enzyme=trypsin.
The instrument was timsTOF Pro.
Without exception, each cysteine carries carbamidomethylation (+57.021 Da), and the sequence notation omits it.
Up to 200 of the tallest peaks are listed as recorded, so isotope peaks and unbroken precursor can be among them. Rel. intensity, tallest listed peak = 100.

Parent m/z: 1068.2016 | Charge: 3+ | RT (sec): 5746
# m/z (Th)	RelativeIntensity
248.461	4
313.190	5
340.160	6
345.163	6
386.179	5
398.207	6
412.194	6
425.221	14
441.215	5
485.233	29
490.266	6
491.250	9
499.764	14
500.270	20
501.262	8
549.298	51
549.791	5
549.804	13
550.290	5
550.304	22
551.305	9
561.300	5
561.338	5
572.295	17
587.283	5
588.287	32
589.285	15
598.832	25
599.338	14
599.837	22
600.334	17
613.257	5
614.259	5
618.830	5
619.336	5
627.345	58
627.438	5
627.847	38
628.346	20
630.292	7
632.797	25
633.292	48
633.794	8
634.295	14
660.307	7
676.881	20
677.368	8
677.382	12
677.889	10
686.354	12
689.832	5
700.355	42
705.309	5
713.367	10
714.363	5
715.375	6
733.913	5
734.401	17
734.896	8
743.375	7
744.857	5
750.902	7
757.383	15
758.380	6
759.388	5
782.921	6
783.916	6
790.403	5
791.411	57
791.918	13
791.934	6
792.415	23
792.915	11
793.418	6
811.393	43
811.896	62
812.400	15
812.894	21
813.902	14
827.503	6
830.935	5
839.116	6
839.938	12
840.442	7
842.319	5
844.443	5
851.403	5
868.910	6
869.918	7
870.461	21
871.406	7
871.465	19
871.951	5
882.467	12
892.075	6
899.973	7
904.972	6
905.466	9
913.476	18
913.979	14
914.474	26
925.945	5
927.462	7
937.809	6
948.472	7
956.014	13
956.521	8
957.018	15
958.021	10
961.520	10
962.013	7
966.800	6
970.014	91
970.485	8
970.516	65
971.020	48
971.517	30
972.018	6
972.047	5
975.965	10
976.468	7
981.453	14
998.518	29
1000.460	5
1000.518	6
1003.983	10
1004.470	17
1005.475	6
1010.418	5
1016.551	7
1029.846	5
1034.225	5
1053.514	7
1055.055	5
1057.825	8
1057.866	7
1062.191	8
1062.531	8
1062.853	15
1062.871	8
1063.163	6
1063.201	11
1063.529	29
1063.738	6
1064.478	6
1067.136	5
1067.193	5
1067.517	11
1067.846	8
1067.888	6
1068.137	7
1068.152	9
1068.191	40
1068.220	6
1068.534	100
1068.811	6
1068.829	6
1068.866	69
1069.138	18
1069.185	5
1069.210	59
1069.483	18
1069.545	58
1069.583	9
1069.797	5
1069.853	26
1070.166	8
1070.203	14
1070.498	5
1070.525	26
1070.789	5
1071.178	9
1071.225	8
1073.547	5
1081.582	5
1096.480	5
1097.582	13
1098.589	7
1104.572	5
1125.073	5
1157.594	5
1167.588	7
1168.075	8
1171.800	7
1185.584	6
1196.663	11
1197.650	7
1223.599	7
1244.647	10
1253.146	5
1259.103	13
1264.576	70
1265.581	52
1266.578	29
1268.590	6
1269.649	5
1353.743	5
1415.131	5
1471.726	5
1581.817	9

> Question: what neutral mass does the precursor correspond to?
Computed: 3201.583 Da. Method: (m/z − 1.00728) × 3.

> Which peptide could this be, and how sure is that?
1) RCALAQGVQIVGVNDPFIPADYMVYMFK - 0.99

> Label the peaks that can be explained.
y3: 425.221
y4: 588.287
y7: 981.453
y8: 1096.480
y10: 1264.576
y10^2: 632.797
y13^2: 811.393
y14^2: 868.910
y15^2: 925.945
y17^2: 1003.983
y18^2: 1053.514
y21^2: 1223.599
b4: 501.262
b5: 572.295
b6: 700.355
b7: 757.383
b10: 1097.582
b10^2: 549.298
b11: 1196.663
b11^2: 598.832
b12^2: 627.345
b13^2: 676.881
b15: 1581.817
b15^2: 791.411
b16^2: 839.938
b17^2: 913.476
b18^2: 970.014
b12-NH3^2: 618.830
b16-H2O^2: 830.935
b17-NH3^2: 904.972
parent-H2O^3: 1062.191
internal LAQ: 313.190
b10^2 13C: 549.804
y4 13C: 589.285
b11^2 13C: 599.338
b12-NH3^2 13C: 619.336
b12^2 13C: 627.847
b12^2 13C2: 628.346
b13^2 13C: 677.382
b13^2 13C2: 677.889
b7 13C: 758.380
b7 13C2: 759.388
b15^2 13C: 791.918
b15^2 13C2: 792.415
b15^2 13C3: 792.915
y13^2 13C: 811.896
y13^2 13C2: 812.400
y13^2 13C3: 812.894
b16^2 13C: 840.442
b17-NH3^2 13C: 905.466
b17^2 13C: 913.979
b17^2 13C2: 914.474
b18^2 13C: 970.516
b18^2 13C2: 971.020
b18^2 13C3: 971.517
parent-H2O^3 13C: 1062.531
parent-H2O^3 13C2: 1062.871
parent-H2O^3 13C3: 1063.201
b10 13C: 1098.589
y10 13C: 1265.581
y10 13C2: 1266.578

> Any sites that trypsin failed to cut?
1, namely after R1.

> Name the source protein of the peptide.
Glyceraldehyde-3-phosphate dehydrogenase (EDS130_LOCUS20354, A0A814G483, Adineta ricciae), residues 22 to 49.

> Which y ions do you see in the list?
y3, y4, y7, y8, y10, y13, y14, y15, y17, y18 and y21.

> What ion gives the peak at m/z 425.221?
The signal at m/z 425.221 is annotated y3: the last 3 residues (MFK), charge 1+.